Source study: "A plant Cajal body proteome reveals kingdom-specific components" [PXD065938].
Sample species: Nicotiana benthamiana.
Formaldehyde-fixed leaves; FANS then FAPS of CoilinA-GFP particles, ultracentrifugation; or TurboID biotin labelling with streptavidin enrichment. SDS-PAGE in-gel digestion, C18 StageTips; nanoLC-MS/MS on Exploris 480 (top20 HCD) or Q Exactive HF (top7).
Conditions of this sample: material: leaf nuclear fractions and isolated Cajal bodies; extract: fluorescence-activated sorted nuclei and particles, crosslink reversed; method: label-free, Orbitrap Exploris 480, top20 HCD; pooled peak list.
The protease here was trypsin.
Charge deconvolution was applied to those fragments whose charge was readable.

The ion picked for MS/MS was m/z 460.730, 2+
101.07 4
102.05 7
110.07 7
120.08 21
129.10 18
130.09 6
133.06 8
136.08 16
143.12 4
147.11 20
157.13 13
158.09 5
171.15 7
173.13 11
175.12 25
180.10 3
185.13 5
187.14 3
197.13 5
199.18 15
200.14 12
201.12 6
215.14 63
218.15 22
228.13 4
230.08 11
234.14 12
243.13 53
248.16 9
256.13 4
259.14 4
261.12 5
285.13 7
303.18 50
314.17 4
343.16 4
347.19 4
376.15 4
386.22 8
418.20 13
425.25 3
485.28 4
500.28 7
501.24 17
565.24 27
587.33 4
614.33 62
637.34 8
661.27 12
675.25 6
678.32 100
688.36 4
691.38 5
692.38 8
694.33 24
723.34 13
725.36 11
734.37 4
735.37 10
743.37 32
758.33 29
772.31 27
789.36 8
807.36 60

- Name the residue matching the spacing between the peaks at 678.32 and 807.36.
  A residue mass of 129.04, that of glutamate (E), matches the observed gap of 129.04.

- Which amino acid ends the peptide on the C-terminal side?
  R (arginine).

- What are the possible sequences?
  IELM[+15.9949]DQR
Confidence in the match: firm, 99%
Next best: none in contention

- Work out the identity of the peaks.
  - 101.07: immonium Q
- 102.05: immonium E
- 158.09: y1-NH3+
- 175.12: y1+
- 215.14: a2+
- 243.13: b2+
- 303.18: y2+
- 376.15: int. LM[+15.9949]D
- 418.20: y3+
- 501.24: y4-CH4SO+
- 565.24: y4+
- 614.33: y5-CH4SO+
- 678.32: y5+
- 743.37: y6-CH4SO+
- 789.36: y6-H2O+
- 807.36: y6+

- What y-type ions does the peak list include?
  y1, y2, y3, y4, y5 and y6.

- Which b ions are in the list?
  b2.

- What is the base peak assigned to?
  What appears at m/z 678.32 is y5+, namely the last 5 residues (LMDQR), charge 1+.